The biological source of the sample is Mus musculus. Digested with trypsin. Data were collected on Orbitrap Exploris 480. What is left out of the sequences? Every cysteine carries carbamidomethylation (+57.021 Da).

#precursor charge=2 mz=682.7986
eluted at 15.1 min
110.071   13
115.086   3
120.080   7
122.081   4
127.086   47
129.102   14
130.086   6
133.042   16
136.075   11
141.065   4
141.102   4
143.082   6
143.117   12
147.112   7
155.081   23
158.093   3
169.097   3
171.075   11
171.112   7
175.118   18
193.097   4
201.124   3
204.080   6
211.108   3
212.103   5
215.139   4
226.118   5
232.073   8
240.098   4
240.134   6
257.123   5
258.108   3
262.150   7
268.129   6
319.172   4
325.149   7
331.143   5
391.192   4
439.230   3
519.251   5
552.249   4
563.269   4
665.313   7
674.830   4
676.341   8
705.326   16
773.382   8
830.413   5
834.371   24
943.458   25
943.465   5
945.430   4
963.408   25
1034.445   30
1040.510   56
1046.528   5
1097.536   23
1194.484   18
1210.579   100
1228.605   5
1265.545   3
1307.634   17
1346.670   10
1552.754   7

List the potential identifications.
{"VACAEEWQESR": "confident"}

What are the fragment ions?
* 1034.445 = y8
* 963.408 = y7
* 834.371 = y6
* 1194.484 = y9
* 175.118 = y1
* 705.326 = y5
* 133.042 = imm C(cam)
* 143.117 = a2
* 262.150 = y2
* 171.112 = b2
* 519.251 = y4
* 331.143 = b3
* 391.192 = y3
* 158.093 = y1-NH3

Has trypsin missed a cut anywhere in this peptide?
No, none.

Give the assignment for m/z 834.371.
m/z: 834.371 | Ion: y6 | Description: the last 6 residues (EWQESR), charge 1+